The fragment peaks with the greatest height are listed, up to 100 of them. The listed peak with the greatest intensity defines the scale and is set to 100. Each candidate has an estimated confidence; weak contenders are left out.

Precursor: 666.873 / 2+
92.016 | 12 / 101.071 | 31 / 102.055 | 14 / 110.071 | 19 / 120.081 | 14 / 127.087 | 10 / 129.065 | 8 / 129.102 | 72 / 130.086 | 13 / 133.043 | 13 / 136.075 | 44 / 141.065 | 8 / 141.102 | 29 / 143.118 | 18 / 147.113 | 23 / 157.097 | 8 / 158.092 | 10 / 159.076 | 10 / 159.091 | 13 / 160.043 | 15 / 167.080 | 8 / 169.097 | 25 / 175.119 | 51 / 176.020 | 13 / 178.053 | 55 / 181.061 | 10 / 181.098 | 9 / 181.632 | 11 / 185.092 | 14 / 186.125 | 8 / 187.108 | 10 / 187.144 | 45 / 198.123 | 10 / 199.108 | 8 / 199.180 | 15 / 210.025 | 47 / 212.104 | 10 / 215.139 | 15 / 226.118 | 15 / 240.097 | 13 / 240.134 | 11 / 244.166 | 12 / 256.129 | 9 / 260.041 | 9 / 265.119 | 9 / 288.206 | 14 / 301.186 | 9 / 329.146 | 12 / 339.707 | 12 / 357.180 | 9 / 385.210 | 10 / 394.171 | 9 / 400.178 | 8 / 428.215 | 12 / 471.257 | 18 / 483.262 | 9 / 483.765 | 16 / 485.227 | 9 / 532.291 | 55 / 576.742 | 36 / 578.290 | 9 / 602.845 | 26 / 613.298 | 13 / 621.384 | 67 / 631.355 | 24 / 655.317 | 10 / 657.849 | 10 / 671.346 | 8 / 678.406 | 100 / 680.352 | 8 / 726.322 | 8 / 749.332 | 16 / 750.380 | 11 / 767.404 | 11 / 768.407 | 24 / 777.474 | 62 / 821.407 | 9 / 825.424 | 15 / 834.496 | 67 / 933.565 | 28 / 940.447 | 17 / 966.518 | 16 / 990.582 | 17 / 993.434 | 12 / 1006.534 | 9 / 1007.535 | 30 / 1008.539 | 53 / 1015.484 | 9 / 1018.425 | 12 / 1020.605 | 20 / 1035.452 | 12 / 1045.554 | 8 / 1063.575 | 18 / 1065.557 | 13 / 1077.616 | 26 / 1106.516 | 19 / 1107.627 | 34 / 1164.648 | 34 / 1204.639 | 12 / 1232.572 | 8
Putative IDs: {"APSSGVGVPH(+57.02)VLR": "likely, 70%", "other": "unlikely, 30%"}
Assigned peaks:
110.071  H immonium
141.102  a2
158.092  y1-NH3
169.097  b2
175.119  y1
256.129  b3
288.206  y2
329.146  int(PSSG)
400.178  b5
428.215  int(PSSGV)
631.355  y12 2+
678.406  y5
777.474  y6
834.496  y7
933.565  y8
990.582  y9
1045.554  b11
1077.616  y10
1164.648  y11

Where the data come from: The sample under study is from Mus musculus. Sample conditions: material: keratinocytes; genotype: Cre-inducible TurboID-MAP3K1 transgenic. The peptides come from proteins digested with trypsin. Data were collected with HCD fragmentation on Orbitrap Eclipse.